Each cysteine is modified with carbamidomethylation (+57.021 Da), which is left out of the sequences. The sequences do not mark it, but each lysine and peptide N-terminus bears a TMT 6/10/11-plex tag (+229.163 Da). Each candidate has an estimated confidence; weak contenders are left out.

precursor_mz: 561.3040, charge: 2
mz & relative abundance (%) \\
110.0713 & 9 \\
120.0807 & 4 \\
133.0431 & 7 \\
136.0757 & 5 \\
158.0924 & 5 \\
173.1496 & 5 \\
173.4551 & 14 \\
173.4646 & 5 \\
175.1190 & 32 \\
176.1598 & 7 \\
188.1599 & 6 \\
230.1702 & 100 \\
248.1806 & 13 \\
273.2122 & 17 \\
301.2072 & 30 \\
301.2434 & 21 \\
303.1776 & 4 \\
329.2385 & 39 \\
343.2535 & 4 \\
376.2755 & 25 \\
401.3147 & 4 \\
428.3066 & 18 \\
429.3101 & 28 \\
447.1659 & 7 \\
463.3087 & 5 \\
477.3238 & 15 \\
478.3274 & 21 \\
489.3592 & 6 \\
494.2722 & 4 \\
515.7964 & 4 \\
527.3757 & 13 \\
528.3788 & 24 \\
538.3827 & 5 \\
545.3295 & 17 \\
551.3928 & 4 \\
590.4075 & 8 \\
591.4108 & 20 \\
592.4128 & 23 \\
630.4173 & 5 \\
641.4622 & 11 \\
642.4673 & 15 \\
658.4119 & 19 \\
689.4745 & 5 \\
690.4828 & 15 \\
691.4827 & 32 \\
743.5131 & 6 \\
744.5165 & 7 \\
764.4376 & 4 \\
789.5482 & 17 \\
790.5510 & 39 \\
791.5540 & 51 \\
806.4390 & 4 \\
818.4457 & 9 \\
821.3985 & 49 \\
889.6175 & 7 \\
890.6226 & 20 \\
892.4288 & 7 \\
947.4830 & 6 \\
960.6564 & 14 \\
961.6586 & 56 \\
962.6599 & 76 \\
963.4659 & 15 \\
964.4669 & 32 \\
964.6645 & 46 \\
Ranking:
1) APFLCER	confident
Modifications: only the fixed ones; Formula: C47[13C]4H81N12[15N]O13S; Theoretical neutral mass: 1120.5902 Da; Intensity explained: 27%; Backbone bonds with an ion: 5 of 6; Protein: Thioredoxin domain-containing protein 9 (TXNDC9, O14530); Position in protein: 131-137; Measured neutral mass: 1120.593 Da
What each peak is: imm(F) at 120.0807 | imm(C(cam)) at 133.0431 | y1-17 at 158.0924 | y1 at 175.1190 | cleaved tag at 230.1702 | a1 at 273.2122 | b1 at 301.2072 | y3-17 at 447.1659 | b3 at 545.3295 | a4 at 630.4173 | b4 at 658.4119 | b5 at 818.4457 | y6 at 821.3985 | b6 at 947.4830

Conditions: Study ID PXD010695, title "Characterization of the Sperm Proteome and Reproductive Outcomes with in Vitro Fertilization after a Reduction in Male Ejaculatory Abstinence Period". The biological material was derived from Homo sapiens. Sample conditions: material: sperm from semen; clinical group: normal. Cleaved with trypsin. Mass spectrometer Orbitrap Fusion, fragmentation HCD.